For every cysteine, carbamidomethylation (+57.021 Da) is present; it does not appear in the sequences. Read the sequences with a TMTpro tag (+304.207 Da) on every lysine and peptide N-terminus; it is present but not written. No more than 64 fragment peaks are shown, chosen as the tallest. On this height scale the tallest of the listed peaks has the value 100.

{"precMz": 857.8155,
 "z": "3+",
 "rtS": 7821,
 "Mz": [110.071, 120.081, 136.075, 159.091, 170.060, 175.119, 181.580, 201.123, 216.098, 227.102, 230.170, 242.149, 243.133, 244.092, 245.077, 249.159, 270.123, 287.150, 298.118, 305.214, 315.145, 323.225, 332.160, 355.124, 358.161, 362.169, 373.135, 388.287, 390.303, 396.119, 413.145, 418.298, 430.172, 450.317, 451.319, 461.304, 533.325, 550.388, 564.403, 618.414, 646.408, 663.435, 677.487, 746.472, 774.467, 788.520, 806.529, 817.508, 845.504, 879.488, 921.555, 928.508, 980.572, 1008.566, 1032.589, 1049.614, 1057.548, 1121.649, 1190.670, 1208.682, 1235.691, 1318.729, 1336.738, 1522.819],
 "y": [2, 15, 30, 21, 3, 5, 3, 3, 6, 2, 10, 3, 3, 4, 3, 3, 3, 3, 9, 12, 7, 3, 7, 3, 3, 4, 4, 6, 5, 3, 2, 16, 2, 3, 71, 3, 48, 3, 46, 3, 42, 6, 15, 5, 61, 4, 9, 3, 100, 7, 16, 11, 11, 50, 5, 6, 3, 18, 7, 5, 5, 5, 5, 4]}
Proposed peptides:
- IDIQAYLSQWQDELLK (almost certain, 99%)
Mods: only the fixed ones
Molecular formula: C106[13C]14H189N23[15N]4O34
Calculated mass: 2570.4241 Da
Mass error: +0.2 ppm
Matched intensity: 85%
Bonds covered: 15 of 15
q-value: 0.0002
Protein: TBC1 domain family member 8B (Tbc1d8b, A3KGB4)
Protein's organism: Mus musculus
Residues whose order the peaks leave open: none
Fragment annotation: 845.504 (b5), 451.319 (y1), 774.467 (b4), 1008.566 (b6), 533.325 (b2), 564.403 (y2), 646.408 (b3), 136.075 (immonium Y), 159.091 (immonium W), 1121.649 (b7), 921.555 (y5), 418.298 (b1), 677.487 (y3), 305.214 (intact tag), 980.572 (a6), 806.529 (y4), 1190.670 (b8-H2O), 315.145 (internal QW), 1049.614 (y6), 216.098 (internal SQ), 1235.691 (y7), 1032.589 (y6-NH3), 1208.682 (b8), 1336.738 (b9), 390.303 (a1), 1318.729 (b9-H2O), 746.472 (a4), 1522.819 (b10), 373.135 (internal QDE), 788.520 (y4-H2O), 244.092 (internal QD), 201.123 (internal LS), 355.124 (internal QDE-H2O), 245.077 (internal DE), 817.508 (a5), 358.161 (internal DEL), 242.149 (internal IQ), 287.150 (internal QW-CO), 243.133 (internal EL), 618.414 (a3), 430.172 (internal WQD)

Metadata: This sample is of Mus musculus origin. Conditions of this sample: material: chondrocytes; extract: total protein (unenriched); fraction: 03. Enzyme: trypsin. Source instrument: Orbitrap Fusion Lumos.